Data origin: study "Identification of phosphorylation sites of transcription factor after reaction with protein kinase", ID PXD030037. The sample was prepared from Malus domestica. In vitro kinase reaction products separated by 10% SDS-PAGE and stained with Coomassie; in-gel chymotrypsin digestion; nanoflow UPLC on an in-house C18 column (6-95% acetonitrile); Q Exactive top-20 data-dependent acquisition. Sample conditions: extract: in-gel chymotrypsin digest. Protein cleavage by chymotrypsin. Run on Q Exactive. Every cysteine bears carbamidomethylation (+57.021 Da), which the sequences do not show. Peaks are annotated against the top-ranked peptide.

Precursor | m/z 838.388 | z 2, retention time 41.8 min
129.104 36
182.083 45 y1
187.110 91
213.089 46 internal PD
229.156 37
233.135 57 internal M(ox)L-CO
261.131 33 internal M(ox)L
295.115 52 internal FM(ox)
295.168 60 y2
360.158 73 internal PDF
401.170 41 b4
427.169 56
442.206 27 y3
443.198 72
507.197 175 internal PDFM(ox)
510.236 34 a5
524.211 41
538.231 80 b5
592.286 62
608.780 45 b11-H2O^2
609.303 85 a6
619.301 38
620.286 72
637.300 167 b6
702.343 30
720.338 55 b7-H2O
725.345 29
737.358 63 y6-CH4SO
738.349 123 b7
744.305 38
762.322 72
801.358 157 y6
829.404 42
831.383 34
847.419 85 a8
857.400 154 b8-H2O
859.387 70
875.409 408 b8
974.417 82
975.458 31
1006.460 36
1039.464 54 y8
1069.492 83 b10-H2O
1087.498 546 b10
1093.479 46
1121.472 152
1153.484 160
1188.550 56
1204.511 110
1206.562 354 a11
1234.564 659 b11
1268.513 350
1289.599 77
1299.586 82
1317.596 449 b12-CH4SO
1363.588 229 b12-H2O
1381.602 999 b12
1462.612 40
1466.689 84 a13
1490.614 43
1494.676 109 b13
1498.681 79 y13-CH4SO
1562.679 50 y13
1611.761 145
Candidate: LN(deam)GDHVTHPDFM(ox)LY - almost certain
Elemental formula: C75H106N18O24S
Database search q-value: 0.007
Taxon: Schistosoma japonicum
Measured neutral mass: 1674.761 Da
Stretches of unproven order: N2-D4, P9-D10